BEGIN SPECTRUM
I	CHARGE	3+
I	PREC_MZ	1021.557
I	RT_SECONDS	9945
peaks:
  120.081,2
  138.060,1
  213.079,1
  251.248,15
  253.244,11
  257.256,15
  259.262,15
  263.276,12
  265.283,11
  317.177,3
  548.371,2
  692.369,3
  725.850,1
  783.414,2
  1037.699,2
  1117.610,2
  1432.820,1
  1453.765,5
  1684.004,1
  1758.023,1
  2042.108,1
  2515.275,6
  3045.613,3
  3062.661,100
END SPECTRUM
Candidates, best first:
1) (+304.21)-C(+57.02)GGLPDNVFDAWEFLGK(+304.21)PK(+304.21) (60%)
Precursor neutral mass: 3061.649 Da
Peak annotations: 120.081 (immonium F), 548.371 (y2), 692.369 (b4), 1037.699 (y4), 1684.004 (y9), 2515.275 (b17), 3062.661 (precursor)

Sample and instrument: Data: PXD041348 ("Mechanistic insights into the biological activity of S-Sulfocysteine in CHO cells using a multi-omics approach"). Sampled organism(s): Cricetulus griseus. Sample details: run type: fraction series; strain: CHO-K1 GS; material: cells; extract: tryptic peptides, high pH reversed-phase fraction; fraction: fraction 4. The sample was digested using trypsin. Mass spectrometer used: timsTOF Pro.